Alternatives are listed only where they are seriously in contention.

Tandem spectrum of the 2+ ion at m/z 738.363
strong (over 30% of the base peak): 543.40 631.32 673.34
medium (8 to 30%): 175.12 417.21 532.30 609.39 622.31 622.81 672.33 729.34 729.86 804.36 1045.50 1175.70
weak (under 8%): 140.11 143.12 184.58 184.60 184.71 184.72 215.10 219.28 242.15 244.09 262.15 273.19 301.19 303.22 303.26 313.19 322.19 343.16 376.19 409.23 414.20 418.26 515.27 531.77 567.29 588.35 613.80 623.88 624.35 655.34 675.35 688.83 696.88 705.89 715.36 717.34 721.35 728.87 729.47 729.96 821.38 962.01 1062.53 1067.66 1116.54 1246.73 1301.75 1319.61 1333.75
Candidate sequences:
* VDQAGK(prop)SSDNRSR (90%)
Mods: propionylation on K6
Elemental formula: C57H98N22O24
Theoretical neutral mass: 1474.7124 Da
Explained intensity: 54%
Bond coverage: 9 of 12
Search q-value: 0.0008
Protein: Cold-inducible RNA-binding protein (CIRBP, Q14011)
Protein positions: 79-91
Marked peaks: 175.12 y1, 215.10 b2, 242.15 int. GK(prop), 244.09 int. DQ, 262.15 y2, 313.19 int. AGK(prop), 343.16 b3, 414.20 b4, 418.26 y3, 515.27 y4-NH3, 531.77 y9^2, 532.30 y4, 567.29 y10^2, 622.31 y11-H2O^2, 622.81 y11-NH3^2, 631.32 y11^2, 655.34 b6, 688.83 y12^2, 717.34 y6-NH3, 729.86 precursor-NH3^2, 804.36 y7-NH3, 821.38 y7, 1045.50 y9-NH3, 1062.53 y9, 1116.54 y10-NH3

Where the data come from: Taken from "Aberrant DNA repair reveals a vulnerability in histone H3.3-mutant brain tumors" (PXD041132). The sample is from Homo sapiens. Experimental condition: strain: U2OS; material: cells (histone gel bands from total extract). Protease used: trypsin. Spectra from Q Exactive HF, fragmentation method HCD.